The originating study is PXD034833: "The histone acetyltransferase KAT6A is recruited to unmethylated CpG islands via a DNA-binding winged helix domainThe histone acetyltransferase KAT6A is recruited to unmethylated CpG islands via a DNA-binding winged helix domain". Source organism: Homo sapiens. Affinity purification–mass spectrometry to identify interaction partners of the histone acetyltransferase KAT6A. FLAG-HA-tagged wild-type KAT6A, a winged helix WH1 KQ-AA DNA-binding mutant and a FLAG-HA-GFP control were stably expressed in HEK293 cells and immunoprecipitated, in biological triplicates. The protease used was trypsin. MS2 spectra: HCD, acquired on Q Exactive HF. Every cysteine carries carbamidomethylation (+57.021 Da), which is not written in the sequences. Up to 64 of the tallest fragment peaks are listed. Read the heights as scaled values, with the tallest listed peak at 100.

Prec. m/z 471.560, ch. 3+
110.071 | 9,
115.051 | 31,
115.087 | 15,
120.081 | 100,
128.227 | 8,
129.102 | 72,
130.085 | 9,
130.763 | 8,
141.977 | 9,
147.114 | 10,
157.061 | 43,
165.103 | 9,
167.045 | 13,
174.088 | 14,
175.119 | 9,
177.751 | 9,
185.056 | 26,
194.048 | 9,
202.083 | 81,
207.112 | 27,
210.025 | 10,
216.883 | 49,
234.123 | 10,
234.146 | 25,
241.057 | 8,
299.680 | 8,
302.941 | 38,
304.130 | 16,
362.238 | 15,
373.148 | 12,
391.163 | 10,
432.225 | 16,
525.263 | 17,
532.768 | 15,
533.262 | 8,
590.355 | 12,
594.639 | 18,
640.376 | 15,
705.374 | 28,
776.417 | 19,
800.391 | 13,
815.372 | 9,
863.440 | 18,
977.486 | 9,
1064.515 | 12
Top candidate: SNFSNSADDIKSK
Confidence: 0.99
Runners-up: n/a
Modified residues: none
Molecular formula: C58H93N17O24
Calculated mass: 1411.6579 Da
Explained intensity: 52%
Cleavages seen: 10 of 12
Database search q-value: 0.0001
Protein match: Chromobox protein homolog 5 (CBX5, P45973)
Protein positions: 92-104
Taxon: Homo sapiens
Observed mass: 1411.658 Da
Residues the ladder does not order: S1-N2, D9-I10
Peak assignments: 120.08: imm. F | 129.10: y1-H2O | 130.09: y1-NH3 | 147.11: y1 | 174.09: a2 | 185.06: b2-NH3 | 202.08: b2 | 234.15: y2 | 362.24: y3 | 432.23: y8++ | 532.77: y10++ | 590.36: y5 | 705.37: y6 | 776.42: y7 | 863.44: y8 | 977.49: y9 | 1064.52: y10